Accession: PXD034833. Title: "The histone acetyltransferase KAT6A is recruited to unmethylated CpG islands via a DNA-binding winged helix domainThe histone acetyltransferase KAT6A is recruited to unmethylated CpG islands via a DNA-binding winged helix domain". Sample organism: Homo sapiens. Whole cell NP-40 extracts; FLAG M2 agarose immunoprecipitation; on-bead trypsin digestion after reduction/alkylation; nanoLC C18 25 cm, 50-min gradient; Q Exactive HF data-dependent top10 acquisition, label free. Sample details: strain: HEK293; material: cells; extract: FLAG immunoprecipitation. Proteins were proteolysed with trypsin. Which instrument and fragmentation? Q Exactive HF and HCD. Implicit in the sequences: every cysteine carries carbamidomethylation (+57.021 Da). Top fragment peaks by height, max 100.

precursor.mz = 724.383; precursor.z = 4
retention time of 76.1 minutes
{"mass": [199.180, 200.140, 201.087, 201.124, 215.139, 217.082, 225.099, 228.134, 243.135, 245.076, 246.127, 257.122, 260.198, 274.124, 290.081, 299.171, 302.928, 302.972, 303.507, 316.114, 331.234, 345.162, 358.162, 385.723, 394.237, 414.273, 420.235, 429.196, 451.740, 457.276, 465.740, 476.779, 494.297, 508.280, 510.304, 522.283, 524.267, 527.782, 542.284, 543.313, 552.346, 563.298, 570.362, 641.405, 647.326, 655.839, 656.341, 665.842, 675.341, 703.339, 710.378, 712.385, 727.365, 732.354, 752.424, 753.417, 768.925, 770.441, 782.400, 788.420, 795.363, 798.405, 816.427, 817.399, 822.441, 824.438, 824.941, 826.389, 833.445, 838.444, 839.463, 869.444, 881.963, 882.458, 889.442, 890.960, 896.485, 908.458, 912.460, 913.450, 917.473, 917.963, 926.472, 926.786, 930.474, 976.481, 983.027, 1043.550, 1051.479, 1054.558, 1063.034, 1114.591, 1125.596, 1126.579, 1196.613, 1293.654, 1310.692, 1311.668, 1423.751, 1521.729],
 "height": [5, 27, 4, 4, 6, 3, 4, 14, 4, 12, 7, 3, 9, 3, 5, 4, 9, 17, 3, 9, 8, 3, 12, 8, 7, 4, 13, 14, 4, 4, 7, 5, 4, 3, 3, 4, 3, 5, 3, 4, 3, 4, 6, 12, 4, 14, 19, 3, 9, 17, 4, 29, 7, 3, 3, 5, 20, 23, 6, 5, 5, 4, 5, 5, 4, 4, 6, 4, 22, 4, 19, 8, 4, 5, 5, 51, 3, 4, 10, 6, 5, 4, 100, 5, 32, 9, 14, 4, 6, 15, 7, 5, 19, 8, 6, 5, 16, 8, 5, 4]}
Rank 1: NIKTIAECLADELINAAKGSSNSYAIK
Match probability: 90%
Elemental formula: C124H208N34O43S; Monoisotopic mass: 2893.4855 Da; Backbone bonds with an ion: 21 of 26; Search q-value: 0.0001; Protein match: Small ribosomal subunit protein uS7 (RPS5, P46782); Protein's organism: Homo sapiens; Measured neutral mass: 2893.503 Da; Stretches of unproven order: N1-I2, K3-T4, S21-S23, I26-K27
Peak annotations:
- 926.472: y9
- 890.960: y17^2
- 930.474: b8
- 712.385: y14^2
- 200.140: a2
- 770.441: b7
- 833.445: y16^2
- 768.925: y15^2
- 656.341: y13^2 iso1
- 1125.596: y11
- 1310.692: y13
- 1054.558: y10
- 429.196: internal LADE
- 983.027: y19^2
- 228.134: b2
- 655.839: y13^2
- 245.076: internal DE
- 358.162: internal DEL
- 641.405: b6
- 912.460: b8-H2O
- 316.114: internal ADE
- 260.198: y2
- 385.723: b7^2
- 331.234: y3
- 869.444: y8
- 727.365: b13-H2O^2
- 465.740: b8^2
- 1063.034: y20^2
- 246.127: internal CL-CO
- 1196.613: y12
- 824.941: y16-NH3^2
- 570.362: b5
- 782.400: y7
- 913.450: b8-NH3
- 215.139: internal TI
- 1423.751: y14
- 882.458: y17-NH3^2
- 290.081: internal EC
- 1293.654: y13-NH3
- 917.473: y18-H2O^2
- 527.782: y10^2
- 753.417: b7-NH3
- 1114.591: b10
- 917.963: y18-NH3^2
- 414.273: internal KTIA
- 299.171: internal INA
- 881.963: y17-H2O^2
- 563.298: y11^2
- 457.276: b4
- 908.458: y9-H2O
- 522.283: b9^2
- 647.326: y13-NH3^2
- 1043.550: b9
- 824.438: y16-H2O^2
- 201.087: internal AE
- 494.297: y4
- 243.135: internal EL
- 752.424: b7-H2O
- 552.346: b5-H2O
- 217.082: internal DE-CO
- 274.124: internal CL
- 345.162: internal CLA
- 257.122: internal NAA